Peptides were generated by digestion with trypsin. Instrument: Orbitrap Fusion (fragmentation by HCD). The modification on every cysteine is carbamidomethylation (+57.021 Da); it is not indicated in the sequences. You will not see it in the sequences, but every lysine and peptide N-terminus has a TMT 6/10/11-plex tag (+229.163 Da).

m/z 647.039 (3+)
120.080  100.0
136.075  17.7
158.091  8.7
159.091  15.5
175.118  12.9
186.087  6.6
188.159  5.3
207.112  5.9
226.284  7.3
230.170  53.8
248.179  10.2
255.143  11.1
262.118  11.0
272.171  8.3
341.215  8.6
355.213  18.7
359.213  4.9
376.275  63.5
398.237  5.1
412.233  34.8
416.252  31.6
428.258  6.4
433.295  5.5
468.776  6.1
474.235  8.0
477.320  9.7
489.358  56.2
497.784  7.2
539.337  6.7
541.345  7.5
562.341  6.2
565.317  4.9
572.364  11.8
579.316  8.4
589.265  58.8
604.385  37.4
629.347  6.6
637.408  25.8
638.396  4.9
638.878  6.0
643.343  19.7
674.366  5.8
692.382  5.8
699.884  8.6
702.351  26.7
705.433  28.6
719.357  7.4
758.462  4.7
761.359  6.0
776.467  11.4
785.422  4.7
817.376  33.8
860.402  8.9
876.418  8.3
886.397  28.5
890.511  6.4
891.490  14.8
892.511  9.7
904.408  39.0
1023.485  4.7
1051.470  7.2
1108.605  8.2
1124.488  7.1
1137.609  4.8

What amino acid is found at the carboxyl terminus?
It is arginine (R).

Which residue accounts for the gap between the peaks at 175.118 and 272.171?
A residue mass of 97.053, that of proline (P), matches the observed gap of 97.053.

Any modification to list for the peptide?
Nope.

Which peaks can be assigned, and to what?
y1 +R (175.118), y2 +P (272.171), y4 +GV (428.258), y5 +L (541.345), y9 (1108.605), b3++ +KED (416.252), b4++ +Y (497.784), b5++ +Y (579.316), b6++ +Q (643.343), b7++ +I (699.884), y1-NH3 (158.091), y2-NH3 (255.143), y6-NH3 (637.408), imm. Y (136.075), whole tag (230.170)

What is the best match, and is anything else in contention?
KEDYYQILGVPR
Match confidence: secure, 99%
Alternative assignments: none close